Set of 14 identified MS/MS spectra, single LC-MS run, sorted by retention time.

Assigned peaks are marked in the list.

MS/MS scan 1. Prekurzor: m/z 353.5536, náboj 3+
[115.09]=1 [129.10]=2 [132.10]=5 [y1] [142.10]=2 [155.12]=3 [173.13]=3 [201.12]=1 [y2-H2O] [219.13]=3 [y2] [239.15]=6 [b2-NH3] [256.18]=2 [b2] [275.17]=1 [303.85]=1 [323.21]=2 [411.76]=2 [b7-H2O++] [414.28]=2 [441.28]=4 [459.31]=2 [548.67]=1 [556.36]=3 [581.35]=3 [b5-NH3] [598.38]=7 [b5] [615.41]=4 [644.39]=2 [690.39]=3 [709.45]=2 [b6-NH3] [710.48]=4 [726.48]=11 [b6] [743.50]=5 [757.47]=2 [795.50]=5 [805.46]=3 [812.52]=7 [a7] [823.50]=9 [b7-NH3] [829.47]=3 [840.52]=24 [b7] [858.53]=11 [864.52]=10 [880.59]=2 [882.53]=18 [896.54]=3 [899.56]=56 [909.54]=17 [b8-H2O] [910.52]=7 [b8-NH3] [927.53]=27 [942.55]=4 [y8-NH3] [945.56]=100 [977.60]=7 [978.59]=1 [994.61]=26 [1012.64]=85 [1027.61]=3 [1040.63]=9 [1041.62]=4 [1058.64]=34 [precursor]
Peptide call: VRSVRKNSL, 0.99
Elemental formula: C44H83N17O13

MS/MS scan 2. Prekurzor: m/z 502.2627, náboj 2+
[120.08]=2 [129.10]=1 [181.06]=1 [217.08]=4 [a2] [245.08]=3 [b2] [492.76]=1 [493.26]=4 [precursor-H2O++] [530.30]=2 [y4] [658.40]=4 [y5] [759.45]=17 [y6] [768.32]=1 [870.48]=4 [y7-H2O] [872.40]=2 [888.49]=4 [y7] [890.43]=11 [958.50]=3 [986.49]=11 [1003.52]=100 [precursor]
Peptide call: DETKRNQL, 0.99
Elemental formula: C40H70N14O16

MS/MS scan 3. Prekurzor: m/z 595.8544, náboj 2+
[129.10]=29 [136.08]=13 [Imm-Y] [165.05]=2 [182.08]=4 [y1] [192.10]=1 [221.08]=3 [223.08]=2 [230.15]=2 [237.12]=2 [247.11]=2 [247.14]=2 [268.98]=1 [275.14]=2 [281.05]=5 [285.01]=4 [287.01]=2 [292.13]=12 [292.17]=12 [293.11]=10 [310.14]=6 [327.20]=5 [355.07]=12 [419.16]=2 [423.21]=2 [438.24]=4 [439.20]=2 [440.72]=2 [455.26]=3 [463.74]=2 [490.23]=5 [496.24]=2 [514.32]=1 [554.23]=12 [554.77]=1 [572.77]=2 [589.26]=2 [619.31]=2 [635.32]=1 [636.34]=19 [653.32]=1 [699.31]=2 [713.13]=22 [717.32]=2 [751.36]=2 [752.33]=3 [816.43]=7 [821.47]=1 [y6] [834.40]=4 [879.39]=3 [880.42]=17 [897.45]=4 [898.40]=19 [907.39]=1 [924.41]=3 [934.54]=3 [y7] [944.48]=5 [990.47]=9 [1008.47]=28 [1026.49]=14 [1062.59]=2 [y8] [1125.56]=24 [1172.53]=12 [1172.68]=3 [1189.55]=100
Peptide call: KQIKQLRNY, 0.90
Elemental formula: C53H91N17O14
Another precursor seems to contribute: YKM(ox)DPTKQY/2 at m/z 595.28, with 292.17 b2, 310.14 y2, 438.24 y3, 439.20 b3, 554.23 b4, 636.34 y5, 751.36 y6, 752.33 b6, 880.42 b7, 898.40 y7, 1026.49 y8

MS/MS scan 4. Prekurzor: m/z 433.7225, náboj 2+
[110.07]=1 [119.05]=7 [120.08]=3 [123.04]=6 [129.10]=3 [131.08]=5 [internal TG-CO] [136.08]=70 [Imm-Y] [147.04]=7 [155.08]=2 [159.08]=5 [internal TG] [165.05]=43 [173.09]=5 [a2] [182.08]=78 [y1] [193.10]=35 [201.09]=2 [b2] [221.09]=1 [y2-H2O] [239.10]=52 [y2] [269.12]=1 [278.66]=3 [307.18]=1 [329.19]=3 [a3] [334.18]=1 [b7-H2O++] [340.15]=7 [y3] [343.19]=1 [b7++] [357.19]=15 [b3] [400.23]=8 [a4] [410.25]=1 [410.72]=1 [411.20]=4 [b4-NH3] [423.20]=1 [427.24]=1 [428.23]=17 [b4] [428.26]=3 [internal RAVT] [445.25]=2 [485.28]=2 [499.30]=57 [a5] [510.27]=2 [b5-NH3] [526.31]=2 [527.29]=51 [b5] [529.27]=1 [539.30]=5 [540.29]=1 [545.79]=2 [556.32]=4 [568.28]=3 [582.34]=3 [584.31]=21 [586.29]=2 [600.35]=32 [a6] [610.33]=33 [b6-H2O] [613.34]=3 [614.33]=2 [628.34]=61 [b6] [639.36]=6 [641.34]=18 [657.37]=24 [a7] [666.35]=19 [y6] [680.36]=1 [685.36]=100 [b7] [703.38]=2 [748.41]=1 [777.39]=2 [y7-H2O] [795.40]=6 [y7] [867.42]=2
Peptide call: AERAVTGY, 0.99
Elemental formula: C37H59N11O13

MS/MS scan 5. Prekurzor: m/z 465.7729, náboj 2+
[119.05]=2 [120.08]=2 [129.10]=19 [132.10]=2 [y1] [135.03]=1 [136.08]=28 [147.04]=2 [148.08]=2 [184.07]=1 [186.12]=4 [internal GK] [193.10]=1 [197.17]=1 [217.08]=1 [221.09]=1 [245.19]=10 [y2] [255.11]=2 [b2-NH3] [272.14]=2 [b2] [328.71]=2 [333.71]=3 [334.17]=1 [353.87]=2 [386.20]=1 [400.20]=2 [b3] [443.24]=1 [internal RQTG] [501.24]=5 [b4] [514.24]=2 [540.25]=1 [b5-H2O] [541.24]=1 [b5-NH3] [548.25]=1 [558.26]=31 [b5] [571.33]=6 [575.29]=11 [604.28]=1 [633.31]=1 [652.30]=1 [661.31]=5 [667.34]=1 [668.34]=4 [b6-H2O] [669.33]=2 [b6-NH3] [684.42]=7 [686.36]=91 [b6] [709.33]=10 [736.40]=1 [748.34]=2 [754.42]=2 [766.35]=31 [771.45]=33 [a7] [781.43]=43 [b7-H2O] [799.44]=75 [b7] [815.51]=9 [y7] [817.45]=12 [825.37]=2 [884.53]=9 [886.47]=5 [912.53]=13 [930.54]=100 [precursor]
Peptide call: DRQTGKIL, 0.99
Elemental formula: C39H71N13O13

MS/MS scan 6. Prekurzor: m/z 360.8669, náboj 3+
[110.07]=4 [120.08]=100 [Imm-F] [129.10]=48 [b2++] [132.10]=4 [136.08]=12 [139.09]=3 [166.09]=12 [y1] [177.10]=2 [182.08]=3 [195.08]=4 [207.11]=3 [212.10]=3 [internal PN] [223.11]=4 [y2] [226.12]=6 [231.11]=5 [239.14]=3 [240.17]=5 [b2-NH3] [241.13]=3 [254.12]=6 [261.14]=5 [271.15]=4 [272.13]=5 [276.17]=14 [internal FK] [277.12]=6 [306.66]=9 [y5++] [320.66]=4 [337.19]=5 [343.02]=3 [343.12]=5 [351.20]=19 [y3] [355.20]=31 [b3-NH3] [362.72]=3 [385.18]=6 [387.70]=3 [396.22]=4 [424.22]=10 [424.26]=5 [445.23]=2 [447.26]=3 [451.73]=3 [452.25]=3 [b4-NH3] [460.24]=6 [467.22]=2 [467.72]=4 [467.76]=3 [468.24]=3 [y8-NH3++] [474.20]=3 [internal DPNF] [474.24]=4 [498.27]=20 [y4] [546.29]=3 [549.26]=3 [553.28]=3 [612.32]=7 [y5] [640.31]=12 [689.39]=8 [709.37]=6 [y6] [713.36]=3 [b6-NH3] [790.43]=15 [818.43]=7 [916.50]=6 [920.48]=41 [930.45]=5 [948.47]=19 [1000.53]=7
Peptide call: KKDPNFKGF, 0.99
Elemental formula: C51H77N13O13

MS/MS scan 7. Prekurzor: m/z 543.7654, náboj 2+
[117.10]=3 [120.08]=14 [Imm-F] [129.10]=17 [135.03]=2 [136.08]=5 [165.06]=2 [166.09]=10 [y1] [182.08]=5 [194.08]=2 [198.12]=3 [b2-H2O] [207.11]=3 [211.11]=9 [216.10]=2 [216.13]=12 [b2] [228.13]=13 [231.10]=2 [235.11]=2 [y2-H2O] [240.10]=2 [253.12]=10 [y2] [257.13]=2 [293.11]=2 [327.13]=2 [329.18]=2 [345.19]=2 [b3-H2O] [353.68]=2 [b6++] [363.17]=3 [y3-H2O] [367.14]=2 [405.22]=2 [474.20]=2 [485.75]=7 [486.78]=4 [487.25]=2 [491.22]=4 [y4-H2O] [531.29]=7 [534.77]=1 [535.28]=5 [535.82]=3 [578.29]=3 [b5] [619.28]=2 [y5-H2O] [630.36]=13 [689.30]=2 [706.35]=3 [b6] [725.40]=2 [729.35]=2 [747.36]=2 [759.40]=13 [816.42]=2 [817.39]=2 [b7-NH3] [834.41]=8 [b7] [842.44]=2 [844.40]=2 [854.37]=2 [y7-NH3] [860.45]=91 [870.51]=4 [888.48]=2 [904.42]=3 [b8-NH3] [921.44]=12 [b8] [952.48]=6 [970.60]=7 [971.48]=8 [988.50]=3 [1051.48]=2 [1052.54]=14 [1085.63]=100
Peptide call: SKFSQQQSF, 0.99
Elemental formula: C48H71N13O16
Another precursor seems to contribute: VQTEVNREL/2 at m/z 544.29, with 228.13 b2, 329.18 b3, 531.29 y4, 630.36 y5, 759.40 y6, 860.45 y7, 988.50 y8

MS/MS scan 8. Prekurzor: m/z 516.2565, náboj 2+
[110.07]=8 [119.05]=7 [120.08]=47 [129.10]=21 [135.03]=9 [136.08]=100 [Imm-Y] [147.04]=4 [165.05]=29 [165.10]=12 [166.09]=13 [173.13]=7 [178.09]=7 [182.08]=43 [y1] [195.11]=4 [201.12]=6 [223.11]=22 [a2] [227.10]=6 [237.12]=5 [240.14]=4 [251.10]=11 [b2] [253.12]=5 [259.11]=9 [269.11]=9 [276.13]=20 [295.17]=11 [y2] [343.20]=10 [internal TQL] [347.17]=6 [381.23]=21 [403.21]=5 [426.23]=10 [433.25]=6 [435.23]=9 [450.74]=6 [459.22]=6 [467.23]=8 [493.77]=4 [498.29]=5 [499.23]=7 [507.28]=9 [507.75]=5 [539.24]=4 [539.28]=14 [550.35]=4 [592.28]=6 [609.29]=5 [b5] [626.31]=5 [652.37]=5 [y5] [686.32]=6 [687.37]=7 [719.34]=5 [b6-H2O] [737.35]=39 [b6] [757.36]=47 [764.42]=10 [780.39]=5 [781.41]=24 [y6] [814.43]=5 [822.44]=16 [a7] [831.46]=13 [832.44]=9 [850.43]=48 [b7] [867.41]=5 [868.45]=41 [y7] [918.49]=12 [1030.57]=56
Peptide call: YSEKTQLY, 0.99
Elemental formula: C47H70N10O16

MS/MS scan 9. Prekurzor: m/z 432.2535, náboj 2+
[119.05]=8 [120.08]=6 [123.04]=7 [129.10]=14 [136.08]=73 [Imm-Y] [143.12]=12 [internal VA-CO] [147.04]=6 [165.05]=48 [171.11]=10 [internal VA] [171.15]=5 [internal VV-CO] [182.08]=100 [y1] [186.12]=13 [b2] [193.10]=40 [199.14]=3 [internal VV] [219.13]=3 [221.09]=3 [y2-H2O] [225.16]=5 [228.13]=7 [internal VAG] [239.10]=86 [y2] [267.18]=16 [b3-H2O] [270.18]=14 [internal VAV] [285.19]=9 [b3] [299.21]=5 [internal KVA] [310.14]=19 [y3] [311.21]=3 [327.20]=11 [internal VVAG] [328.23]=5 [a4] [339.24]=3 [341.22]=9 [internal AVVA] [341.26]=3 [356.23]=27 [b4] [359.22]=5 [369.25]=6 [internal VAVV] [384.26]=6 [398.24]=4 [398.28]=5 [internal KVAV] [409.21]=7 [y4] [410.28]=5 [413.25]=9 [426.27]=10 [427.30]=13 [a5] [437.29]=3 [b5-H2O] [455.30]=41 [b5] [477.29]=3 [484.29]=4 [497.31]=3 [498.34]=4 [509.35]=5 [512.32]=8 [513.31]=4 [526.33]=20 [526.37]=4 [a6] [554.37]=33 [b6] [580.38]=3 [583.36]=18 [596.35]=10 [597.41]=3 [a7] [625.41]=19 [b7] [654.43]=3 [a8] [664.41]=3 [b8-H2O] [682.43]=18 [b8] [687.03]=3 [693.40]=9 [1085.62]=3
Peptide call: GKVAVVAGY, 0.99
Elemental formula: C40H66N10O11

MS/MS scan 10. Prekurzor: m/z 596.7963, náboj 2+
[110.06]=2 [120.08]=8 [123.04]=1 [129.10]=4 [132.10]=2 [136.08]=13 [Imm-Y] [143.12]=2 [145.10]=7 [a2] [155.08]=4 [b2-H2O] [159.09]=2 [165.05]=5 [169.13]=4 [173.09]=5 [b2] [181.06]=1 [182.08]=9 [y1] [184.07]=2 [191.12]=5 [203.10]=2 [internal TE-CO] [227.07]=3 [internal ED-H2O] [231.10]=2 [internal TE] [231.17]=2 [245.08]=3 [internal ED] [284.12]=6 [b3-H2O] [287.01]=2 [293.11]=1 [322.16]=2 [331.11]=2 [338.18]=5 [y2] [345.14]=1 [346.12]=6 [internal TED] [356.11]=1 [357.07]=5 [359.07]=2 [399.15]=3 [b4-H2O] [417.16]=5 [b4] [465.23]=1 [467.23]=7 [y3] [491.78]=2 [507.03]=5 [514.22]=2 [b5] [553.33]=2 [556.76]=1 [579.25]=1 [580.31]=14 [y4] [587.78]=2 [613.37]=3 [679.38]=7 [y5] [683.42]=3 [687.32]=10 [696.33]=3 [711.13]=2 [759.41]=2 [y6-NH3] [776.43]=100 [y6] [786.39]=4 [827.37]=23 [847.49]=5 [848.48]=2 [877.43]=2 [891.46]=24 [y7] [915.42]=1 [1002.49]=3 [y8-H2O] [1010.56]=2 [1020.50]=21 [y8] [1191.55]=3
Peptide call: ATEDPVLERY, 0.99
Elemental formula: C52H81N13O19

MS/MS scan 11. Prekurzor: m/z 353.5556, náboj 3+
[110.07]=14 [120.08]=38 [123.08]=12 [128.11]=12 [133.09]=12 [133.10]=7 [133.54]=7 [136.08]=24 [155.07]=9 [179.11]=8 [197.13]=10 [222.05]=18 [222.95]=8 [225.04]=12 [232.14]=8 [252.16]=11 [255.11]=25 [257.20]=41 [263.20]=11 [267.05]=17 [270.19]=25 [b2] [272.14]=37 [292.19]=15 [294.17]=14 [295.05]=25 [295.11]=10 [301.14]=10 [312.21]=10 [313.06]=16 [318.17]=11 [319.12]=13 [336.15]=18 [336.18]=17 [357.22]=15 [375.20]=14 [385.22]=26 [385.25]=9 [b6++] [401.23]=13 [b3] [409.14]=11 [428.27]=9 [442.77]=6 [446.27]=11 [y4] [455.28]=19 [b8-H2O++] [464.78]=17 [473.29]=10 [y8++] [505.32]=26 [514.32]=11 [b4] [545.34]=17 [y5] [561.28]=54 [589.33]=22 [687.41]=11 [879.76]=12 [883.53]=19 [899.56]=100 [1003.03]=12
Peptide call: IRMIVRGTL, 0.90
Elemental formula: C46H87N15O11S

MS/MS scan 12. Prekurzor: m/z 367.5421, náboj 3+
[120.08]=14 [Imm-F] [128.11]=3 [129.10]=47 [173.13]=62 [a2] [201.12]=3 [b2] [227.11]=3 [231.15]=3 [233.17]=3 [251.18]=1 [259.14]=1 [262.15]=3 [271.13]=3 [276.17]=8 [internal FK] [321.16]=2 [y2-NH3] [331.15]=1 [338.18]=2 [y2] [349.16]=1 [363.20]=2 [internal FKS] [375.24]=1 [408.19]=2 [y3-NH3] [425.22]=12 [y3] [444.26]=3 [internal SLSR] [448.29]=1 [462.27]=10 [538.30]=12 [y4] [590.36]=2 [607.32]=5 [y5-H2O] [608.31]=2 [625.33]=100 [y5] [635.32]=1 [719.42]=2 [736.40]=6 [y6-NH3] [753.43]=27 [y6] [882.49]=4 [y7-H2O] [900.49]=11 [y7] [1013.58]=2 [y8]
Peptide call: SLFKSLSRY, 0.99
Elemental formula: C51H81N13O14

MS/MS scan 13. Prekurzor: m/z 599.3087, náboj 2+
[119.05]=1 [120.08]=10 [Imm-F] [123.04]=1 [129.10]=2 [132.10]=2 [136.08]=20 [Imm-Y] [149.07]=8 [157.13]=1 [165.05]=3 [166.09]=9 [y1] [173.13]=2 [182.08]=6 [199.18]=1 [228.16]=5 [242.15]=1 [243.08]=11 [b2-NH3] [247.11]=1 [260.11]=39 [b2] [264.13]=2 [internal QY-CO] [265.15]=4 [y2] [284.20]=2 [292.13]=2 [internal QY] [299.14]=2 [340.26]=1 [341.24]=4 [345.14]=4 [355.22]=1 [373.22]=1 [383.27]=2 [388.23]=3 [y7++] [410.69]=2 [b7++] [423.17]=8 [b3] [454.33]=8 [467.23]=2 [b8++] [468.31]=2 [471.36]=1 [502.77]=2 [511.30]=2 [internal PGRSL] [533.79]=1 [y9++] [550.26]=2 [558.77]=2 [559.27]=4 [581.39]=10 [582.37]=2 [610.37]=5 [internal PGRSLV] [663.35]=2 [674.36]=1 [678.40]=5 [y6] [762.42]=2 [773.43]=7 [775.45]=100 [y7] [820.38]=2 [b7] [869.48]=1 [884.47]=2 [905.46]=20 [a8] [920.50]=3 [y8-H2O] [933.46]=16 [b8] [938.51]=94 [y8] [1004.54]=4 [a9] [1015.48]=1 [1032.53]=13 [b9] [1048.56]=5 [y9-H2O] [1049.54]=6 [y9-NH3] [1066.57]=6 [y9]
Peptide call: MQYPGRSLVF, 0.99
Elemental formula: C55H84N14O14S

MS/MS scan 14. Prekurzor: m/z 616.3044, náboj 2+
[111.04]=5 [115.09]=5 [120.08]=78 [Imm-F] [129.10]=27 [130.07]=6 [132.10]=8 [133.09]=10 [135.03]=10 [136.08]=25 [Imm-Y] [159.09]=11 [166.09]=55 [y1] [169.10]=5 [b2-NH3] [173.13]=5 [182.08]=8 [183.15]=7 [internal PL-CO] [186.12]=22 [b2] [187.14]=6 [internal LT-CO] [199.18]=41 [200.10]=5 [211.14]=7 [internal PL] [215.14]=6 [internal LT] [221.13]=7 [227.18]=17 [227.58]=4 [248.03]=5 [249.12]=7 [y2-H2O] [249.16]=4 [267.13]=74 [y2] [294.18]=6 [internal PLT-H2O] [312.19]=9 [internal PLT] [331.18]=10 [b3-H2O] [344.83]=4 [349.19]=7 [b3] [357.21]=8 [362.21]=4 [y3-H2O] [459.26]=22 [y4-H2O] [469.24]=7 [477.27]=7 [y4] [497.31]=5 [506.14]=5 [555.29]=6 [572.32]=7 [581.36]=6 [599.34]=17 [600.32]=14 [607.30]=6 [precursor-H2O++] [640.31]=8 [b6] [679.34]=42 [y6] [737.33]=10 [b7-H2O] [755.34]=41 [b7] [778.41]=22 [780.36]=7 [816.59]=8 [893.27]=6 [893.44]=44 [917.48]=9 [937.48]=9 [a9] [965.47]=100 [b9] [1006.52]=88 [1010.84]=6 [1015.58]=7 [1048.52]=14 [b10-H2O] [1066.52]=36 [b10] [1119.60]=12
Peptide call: GKYGFSDPLTF, 0.99
Elemental formula: C59H82N12O17

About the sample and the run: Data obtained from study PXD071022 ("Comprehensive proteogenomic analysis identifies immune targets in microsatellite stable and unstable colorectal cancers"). Organism: Homo sapiens. Conditions of this sample: material: primary tumor tissue (colon); clinical group: colorectal adenocarcinoma; extract: HLA class I peptides (W6/32 immunoprecipitation). Peptides analyzed as is, no protease digest. Acquisition was done on Orbitrap Ascend.